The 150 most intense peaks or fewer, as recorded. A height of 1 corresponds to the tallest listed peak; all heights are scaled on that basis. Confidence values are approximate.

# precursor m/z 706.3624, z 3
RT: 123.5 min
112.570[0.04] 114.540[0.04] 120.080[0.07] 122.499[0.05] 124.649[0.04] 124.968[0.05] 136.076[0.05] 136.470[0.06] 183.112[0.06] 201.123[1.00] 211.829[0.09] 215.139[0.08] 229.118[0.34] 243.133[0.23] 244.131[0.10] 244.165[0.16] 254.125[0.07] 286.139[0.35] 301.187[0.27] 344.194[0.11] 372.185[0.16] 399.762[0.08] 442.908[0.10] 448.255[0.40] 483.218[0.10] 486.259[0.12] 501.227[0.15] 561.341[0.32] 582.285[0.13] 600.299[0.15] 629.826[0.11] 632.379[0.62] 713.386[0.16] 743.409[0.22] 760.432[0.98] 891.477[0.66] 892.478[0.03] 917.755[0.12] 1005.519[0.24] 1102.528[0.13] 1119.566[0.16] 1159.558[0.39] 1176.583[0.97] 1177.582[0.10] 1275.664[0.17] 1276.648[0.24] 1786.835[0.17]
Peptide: DLGASGVLEVGNNMQAIFGPK (very strong)
Modifications: none; Calculated mass: 2116.0623 Da; Precursor mass error: +1.5 ppm; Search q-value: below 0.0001; Protein match: PTS system glucose-specific EIICBA component (ptsG, Q99X32); Residues: 468-488; Species: Staphylococcus aureus; Residues the ladder does not order: D1-L2, A4-G6, P20-K21
Peak annotations: {"201.123": "a2", "760.432": "y7", "1176.583": "y11", "891.477": "y8", "632.379": "y6", "448.255": "y4", "1159.558": "y11-NH3", "286.139": "b3", "229.118": "b2", "561.341": "y5", "301.187": "y3", "1005.519": "y9", "243.133": "LE internal", "743.409": "y7-NH3", "1275.664": "y12", "1119.566": "y10", "713.386": "b8", "244.165": "y2", "600.299": "b7", "501.227": "b6", "582.285": "b7-H2O", "1102.528": "y10-NH3", "629.826": "y12-NH3^2", "244.131": "SGV internal", "1177.582": "y11+i", "483.218": "b6-H2O", "215.139": "LE-CO internal", "120.080": "imm F", "892.478": "y8+i"}

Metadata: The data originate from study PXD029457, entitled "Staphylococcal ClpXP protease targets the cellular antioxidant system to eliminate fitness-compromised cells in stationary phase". In terms of species, the sample is from Staphylococcus aureus. 100 µg protein reduced (DTT), alkylated (iodoacetamide), trypsin digested, C18 cleaned; 500 ng on 50 cm PepMap C18 nanoLC, 155 min gradient; Orbitrap Fusion Lumos DDA, HCD, MS1 120k, MS2 30k. Peptides were generated by digestion with trypsin. Instrument = Orbitrap Fusion Lumos.